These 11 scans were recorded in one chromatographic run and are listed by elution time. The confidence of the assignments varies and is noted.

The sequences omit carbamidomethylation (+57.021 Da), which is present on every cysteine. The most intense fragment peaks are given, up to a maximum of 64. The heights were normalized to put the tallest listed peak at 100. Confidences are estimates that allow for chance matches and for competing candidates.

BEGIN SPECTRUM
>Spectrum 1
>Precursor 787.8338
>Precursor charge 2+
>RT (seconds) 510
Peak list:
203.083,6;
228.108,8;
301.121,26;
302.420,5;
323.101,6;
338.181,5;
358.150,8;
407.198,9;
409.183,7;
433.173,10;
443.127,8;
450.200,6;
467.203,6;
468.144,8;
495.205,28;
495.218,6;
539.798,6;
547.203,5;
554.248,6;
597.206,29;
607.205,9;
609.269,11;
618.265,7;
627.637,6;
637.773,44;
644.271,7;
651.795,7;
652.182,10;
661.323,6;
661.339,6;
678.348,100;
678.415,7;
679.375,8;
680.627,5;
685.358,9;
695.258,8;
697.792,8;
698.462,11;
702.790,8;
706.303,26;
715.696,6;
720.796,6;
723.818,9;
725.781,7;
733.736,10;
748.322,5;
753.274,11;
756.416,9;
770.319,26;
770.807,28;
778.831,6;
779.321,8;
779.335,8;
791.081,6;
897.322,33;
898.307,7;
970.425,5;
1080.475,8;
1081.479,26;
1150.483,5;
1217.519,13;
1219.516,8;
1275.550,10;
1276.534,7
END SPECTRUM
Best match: YHGHS(-18.01)MSDPGVSYR, toss-up, 40%; or YHGHSMS(-18.01)DPGVSYR, long shot, 25%; or YHGHSMSD(-18.01)PGVSYR, long shot, 20%
The site of the modification is ambiguous.
Measured neutral mass: 1573.653 Da
Fragment assignments (best match): 678.348: y6, 637.773: y12^2+, 897.322: b8, 495.205: b4, 706.303: y13^2+, 301.121: b2, 1217.519: y11, 609.269: y11^2+, 407.198: y3-18, 695.258: b6, 697.792: y13-17^2+, 1219.516: b12-18, 779.335: parent-17^2+, 358.150: b3, 1080.475: y10, 778.831: parent-18^2+, 661.323: y6-17, 338.181: y2, 1150.483: b11

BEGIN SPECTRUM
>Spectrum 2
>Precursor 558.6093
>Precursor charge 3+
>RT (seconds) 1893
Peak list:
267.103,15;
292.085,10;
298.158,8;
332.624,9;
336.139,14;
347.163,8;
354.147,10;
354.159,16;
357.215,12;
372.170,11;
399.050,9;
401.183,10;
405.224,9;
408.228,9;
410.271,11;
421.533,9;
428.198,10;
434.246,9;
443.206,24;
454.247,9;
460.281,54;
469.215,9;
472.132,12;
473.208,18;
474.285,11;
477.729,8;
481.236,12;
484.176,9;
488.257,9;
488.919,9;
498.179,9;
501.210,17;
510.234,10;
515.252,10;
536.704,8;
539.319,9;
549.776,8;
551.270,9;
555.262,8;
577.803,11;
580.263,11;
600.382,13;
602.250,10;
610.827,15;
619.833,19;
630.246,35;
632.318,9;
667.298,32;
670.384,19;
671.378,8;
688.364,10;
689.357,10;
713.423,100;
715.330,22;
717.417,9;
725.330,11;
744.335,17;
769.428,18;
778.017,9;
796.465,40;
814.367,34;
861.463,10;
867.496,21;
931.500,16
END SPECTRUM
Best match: FSHEEIAM(+15.99)AT(-18.01)VTALR, very likely, 85%
PTMs: oxidation on M8 and dehydration on T10
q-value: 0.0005
Measured neutral mass: 1672.806 Da
Fragment assignments: 713.423: y7, 460.281: y4, 796.465: y8-64, 630.246: b5, 814.367: b7, 867.496: y9-64, 473.208: a4, 501.210: b4, 354.159: b3-18, 931.500: y9, 357.215: y7^2+, 372.170: b3, 725.330: b6-18, 401.183: M(+15.99)AT(-18.01)V internal, 602.250: a5

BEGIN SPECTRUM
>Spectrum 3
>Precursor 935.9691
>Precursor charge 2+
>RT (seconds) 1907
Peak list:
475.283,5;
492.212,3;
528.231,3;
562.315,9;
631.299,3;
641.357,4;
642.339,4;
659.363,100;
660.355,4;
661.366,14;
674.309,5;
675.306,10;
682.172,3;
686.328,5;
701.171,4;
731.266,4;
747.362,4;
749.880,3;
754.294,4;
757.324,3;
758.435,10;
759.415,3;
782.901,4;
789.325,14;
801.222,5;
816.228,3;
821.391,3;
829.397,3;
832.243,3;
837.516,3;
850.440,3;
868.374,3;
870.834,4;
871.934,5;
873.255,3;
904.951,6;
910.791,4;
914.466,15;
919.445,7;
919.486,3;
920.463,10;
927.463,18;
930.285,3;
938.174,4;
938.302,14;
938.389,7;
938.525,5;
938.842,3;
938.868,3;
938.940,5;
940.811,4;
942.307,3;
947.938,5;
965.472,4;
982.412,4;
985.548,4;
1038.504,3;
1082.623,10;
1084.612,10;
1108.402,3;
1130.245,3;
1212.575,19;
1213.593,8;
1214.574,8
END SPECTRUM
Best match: GASGTK(+43.01)EDPNLVPSITNK, long shot, 25%; or (+43.01)-GASGTKEDPNLVPSITNK, long shot, 15%
The site of the modification is ambiguous.
Measured neutral mass: 1869.924 Da
Fragment assignments (best match): 659.363: y6, 1212.575: b12, 927.463: parent-17^2+, 789.325: b8, 758.435: y7, 1082.623: y10, 562.315: y5, 674.309: b7, 871.934: y16^2+, 475.283: y4, 985.548: y9, 641.357: y6-18, 642.339: y6-17, 982.412: b10-18, 492.212: b10-17^2+, 868.374: b9-18, 528.231: b6-17

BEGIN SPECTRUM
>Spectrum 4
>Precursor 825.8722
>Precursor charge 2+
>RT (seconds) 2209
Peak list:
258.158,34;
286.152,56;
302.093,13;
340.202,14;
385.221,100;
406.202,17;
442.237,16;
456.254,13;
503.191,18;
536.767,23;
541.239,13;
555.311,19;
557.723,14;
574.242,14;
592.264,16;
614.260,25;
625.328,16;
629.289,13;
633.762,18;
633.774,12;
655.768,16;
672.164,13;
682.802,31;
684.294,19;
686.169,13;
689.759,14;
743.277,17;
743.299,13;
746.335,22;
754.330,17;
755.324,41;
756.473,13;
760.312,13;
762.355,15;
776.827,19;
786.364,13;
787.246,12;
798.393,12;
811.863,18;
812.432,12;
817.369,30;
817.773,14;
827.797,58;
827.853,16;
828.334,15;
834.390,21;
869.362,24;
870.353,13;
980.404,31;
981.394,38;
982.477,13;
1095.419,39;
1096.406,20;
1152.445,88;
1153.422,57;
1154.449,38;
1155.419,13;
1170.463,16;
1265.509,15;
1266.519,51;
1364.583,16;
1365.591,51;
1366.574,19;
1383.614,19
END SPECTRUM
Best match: unassigned
Measured neutral mass: 1649.730 Da

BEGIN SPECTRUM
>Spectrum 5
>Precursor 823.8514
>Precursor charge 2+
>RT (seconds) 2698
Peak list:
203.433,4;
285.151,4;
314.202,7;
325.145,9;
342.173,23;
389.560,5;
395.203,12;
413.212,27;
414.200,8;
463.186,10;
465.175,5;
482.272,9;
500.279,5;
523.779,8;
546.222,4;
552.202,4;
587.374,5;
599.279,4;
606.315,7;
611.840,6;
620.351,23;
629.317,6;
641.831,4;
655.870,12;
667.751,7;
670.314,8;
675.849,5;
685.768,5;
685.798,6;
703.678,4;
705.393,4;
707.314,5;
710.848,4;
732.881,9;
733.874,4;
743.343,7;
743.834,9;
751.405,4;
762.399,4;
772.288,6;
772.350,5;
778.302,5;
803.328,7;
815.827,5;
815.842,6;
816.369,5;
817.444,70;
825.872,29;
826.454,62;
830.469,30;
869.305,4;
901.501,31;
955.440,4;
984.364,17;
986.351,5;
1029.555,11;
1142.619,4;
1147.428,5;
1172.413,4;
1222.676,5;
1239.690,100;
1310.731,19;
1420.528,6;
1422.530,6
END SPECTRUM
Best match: LISWYDNEYGYSH, likely, 75%
Measured neutral mass: 1645.688 Da
Fragment assignments: 984.364: y8, 463.186: y4, 482.272: b4-18, 314.202: b3, 1420.528: y11, 500.279: b4, 1147.428: y9

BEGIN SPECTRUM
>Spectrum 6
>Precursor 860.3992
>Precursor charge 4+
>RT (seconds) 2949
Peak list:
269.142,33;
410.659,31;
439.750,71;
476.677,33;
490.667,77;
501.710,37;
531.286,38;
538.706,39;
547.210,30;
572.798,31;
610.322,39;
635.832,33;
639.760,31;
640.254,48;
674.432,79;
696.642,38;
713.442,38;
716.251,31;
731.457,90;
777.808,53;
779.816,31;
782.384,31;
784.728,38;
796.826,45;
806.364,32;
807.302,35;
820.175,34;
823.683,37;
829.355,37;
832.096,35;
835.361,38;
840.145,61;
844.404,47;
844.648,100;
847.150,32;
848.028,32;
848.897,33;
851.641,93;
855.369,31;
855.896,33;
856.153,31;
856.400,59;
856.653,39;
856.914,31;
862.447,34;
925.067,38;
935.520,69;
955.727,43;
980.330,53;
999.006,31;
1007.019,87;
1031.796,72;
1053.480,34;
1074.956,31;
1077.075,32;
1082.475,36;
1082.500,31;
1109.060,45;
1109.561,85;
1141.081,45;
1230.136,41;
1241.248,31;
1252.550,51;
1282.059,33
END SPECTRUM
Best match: KEAESCDCLQGFQ(-17.03)LTHSLGGGTGSGM(+15.99)GTLLISK, long shot, 15%; or KEAESCDCLQGFQ(-17.03)LTHSLGGGTGSGM(+15.99)GTLLLSK, long shot, 15%
The sequence fits with Ile and with Leu.
Measured neutral mass: 3437.568 Da
Fragment assignments (best match): 844.648: parent-64^4+ 13C, 731.457: y7, 1109.561: y23^2+, 674.432: y6, 490.667: b8^2+, 439.750: y8^2+, 935.520: y9, 856.400: parent-17^4+ 13C, 980.330: b8, 1252.550: b24^2+, 844.404: parent-64^4+, 1230.136: y25^2+, 538.706: b9-17^2+, 610.322: y13-18^2+, 856.653: parent-17^4+ 13C2, 835.361: b24^3+, 531.286: y11-18^2+, 713.442: y7-18, 696.642: b18^3+, 855.896: parent-18^4+, 806.364: b23^3+, 410.659: b7^2+, 856.153: parent-17^4+, 999.006: y21-17^2+, 639.760: b11^2+, 547.210: b9^2+

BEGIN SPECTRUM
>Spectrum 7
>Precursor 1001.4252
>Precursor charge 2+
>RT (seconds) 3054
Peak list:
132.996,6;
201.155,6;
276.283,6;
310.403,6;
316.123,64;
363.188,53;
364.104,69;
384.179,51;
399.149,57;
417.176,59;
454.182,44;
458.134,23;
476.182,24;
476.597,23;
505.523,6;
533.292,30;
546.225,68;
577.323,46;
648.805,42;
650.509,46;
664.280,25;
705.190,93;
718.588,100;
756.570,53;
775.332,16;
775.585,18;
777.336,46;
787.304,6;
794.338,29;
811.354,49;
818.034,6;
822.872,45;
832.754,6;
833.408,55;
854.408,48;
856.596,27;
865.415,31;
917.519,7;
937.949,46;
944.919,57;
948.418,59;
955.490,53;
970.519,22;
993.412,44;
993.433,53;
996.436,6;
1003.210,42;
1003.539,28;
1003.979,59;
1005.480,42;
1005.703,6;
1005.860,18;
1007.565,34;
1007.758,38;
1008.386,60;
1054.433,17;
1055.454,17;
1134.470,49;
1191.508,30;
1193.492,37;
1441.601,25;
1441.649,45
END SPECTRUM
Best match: NAETFTFHADMCTLSEK, toss-up, 50%
Measured neutral mass: 2000.836 Da
Fragment assignments: 546.225: b5-17, 948.418: b8, 399.149: b4-17, 363.188: y3, 811.354: b7, 1134.470: b10, 577.323: y5, 1191.508: y10, 794.338: b7-17

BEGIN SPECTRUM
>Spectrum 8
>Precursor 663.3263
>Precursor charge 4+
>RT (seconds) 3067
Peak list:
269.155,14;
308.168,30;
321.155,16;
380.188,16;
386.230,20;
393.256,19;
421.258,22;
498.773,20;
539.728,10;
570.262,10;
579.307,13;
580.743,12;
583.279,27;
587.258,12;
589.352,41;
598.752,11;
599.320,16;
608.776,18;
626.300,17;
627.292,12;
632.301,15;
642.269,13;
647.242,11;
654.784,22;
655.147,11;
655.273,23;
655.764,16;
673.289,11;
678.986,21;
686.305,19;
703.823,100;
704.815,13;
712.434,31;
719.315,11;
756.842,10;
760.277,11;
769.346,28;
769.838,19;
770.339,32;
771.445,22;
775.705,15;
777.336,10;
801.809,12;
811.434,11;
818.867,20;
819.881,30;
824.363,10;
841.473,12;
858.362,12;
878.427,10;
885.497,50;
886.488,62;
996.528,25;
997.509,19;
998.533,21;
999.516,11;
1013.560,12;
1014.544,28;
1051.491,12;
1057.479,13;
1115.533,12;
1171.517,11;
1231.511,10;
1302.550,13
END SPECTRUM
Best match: VHAIQCDVRDPDMVQN(-17.03)TVSELIK, long shot, 35%
Measured neutral mass: 2649.276 Da
Fragment assignments: 703.823: b12^2+, 886.488: y8, 589.352: y5, 308.168: b3, 1014.544: y9, 769.346: b13^2+, 996.528: y9-18, 421.258: b4, 771.445: y7-18, 386.230: y7-18^2+, 818.867: b14^2+, 498.773: y9-18^2+, 997.509: y9-17, 393.256: a4, 1051.491: y18^2+, 1115.533: y19^2+, 824.363: b7

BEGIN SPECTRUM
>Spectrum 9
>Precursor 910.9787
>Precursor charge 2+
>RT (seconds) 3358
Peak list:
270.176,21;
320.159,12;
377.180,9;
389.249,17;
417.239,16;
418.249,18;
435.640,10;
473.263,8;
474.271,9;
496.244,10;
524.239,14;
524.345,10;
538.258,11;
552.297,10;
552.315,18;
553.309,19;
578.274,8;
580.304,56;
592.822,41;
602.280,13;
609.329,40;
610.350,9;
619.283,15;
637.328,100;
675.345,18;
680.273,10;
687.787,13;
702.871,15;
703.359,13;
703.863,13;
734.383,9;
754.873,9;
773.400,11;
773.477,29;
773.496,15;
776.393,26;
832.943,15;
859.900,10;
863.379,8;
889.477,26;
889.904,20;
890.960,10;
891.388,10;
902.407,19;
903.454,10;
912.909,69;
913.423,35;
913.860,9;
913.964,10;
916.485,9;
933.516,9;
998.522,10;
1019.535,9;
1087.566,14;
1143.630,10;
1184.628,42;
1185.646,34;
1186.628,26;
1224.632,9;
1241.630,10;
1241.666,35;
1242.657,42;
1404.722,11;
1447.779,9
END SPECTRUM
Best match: GVLFYGPPGCGK(+43.01)TLLAK, toss-up, 60%; or GVLFYGPPGCGKTLLAK(+43.01), long shot, 10%
The site of the modification is ambiguous.
Measured neutral mass: 1819.943 Da
Fragment assignments (best match): 637.328: b6, 580.304: b5, 1184.628: y11, 592.822: y11^2+, 1241.666: y12, 776.393: y14^2+, 270.176: b3, 552.315: a5, 773.496: y7, 702.871: y13^2+, 832.943: y15^2+, 1087.566: y10, 1404.722: y13, 933.516: y8, 734.383: b7, 916.485: y8-17, 1224.632: y12-17

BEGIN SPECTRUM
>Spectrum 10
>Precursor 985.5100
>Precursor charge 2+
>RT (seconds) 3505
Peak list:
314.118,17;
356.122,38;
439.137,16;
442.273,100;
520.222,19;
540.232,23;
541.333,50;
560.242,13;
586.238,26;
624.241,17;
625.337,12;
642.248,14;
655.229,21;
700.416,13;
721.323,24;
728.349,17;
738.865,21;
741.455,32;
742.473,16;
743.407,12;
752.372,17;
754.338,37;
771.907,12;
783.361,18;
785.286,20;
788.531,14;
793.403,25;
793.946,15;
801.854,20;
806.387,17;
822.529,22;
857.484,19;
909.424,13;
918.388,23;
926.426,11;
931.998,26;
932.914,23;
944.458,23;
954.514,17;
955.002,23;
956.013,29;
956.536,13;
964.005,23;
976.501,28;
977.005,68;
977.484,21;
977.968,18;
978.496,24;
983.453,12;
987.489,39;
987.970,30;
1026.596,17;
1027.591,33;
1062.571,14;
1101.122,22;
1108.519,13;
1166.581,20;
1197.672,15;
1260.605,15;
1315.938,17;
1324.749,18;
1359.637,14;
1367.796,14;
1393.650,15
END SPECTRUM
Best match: EPM(+15.99)QTGIK(+43.01)AVDSLVPIGR, toss-up, 40%
Measured neutral mass: 1969.005 Da
Fragment assignments: 442.273: y4, 977.005: parent-17^2+, 541.333: y5, 356.122: b3-18, 741.455: y7, 976.501: parent-18^2+, 944.458: b8, 1026.596: y10, 1197.672: y11, 642.248: b6-18, 1367.796: y13, 926.426: b8-18

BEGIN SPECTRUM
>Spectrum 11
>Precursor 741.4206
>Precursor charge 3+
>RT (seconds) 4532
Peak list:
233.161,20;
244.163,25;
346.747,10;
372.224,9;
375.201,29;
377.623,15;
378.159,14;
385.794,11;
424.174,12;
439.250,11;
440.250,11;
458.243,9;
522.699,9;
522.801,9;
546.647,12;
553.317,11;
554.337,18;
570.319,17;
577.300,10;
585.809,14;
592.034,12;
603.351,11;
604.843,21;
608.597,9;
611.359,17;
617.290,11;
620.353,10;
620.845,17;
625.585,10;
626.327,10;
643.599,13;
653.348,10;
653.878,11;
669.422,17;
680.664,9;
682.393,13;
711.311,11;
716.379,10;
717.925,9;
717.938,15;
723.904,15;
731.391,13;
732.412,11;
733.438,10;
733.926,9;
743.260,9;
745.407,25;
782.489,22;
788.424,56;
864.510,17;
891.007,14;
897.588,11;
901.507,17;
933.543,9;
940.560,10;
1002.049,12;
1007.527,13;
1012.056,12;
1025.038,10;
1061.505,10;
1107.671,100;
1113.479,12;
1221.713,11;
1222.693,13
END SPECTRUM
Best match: ALENPVRPFLAILGGAK(+43.01)VADK, long shot, 25%; or ALENPVRPFLAILGGAKVADK(+43.01), long shot, 15%
The site of the modification is ambiguous.
Measured neutral mass: 2221.240 Da
Fragment assignments (best match): 788.424: y8, 604.843: b11^2+, 901.507: y9, 1007.527: b9-17, 731.391: y7, 439.250: b8^2+, 603.351: y5, 717.925: b13^2+

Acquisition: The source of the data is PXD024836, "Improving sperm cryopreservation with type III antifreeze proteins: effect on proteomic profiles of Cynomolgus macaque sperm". Experimental condition: organism: Macaca fascicularis; material: sperm. The protease here was trypsin. Acquired on timsTOF Pro.